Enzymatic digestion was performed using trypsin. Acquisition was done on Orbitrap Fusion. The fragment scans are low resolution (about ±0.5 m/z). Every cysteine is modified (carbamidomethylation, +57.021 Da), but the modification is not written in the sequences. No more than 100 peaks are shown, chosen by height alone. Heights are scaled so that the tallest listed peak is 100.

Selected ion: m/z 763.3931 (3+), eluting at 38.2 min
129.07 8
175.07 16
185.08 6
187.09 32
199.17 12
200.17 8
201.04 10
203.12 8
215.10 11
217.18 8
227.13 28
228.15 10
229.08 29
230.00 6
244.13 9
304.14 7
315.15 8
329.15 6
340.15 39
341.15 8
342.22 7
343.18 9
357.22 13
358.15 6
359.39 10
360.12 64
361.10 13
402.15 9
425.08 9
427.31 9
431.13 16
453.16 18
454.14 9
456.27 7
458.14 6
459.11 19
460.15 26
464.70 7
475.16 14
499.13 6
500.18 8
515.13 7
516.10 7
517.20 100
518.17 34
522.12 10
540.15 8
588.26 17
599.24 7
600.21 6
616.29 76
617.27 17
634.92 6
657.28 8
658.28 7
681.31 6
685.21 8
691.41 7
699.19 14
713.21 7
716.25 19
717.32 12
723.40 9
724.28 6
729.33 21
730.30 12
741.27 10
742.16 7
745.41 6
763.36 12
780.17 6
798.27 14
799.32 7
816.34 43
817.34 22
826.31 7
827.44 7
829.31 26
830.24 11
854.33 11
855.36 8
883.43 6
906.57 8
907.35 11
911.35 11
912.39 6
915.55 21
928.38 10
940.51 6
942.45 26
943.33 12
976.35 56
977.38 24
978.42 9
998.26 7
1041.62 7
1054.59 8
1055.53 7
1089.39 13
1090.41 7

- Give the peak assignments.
  y_1 (175.07); y_2 (304.14); y_4 (460.15); y_5 (517.20); y_6 (616.29); y_7 (729.33); y_8 (816.34); y_9 (976.35); y_10 (1089.39); y_17²⁺ (915.55); b_2 (229.08); b_3 (360.12); b_4 (459.11); b_6 (685.21); b_7 (798.27); b_8 (911.35); y_5-NH3 (500.18); y_6-NH3 (599.24); a_2 (201.04); a_4 (431.13); a_8 (883.43); a_6 or b_12²⁺ (657.28); b_3 M+1 (361.10); y_5 M+1 (518.17); y_6 M+1 (617.27); y_7 M+1 (730.30); y_8 M+1 (817.34); b_8 M+1 (912.39); y_9 M+1 (977.38); y_10 M+1 (1090.41)

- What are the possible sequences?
  IDMVPELLSSNLCSLVGGVER, probability 0.99

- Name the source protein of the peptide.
  Exosome complex exonuclease RRP44 (Dis3-RA, I1WYH0, Drosophila melanogaster), residues 567 to 587 (not unique: other genes encoding it, 1).

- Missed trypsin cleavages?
  There are none.

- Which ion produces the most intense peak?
  mz=517.20; ion=y_5; description=the last 5 residues (GGVER), charge 1+